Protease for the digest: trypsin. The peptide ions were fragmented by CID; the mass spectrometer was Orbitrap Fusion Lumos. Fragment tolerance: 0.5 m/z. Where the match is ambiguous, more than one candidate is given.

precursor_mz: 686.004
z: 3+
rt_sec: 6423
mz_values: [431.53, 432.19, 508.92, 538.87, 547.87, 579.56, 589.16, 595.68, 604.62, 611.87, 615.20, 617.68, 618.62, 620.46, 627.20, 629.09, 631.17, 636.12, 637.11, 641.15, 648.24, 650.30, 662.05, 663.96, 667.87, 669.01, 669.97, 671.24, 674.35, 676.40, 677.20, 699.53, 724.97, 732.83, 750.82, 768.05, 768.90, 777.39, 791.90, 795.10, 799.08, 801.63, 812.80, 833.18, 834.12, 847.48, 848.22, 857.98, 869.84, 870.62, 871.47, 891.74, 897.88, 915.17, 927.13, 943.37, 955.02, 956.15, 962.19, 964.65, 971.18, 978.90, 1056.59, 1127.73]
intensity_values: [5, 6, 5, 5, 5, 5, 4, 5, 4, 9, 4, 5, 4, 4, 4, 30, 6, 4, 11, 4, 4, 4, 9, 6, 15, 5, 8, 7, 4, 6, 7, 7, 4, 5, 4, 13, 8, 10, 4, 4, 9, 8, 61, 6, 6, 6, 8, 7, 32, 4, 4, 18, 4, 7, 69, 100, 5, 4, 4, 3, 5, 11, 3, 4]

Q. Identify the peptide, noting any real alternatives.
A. VAFNPEHPFFADFNYLK (99%)

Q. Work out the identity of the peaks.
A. b(4) 432.19, b(11)^2+ 629.09, b(7)-H2O 777.39, y(13)^2+ 812.80, y(14)^2+ 869.84, y(15)^2+ 943.37, y(16)^2+ 978.90

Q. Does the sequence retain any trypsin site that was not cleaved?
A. No, none.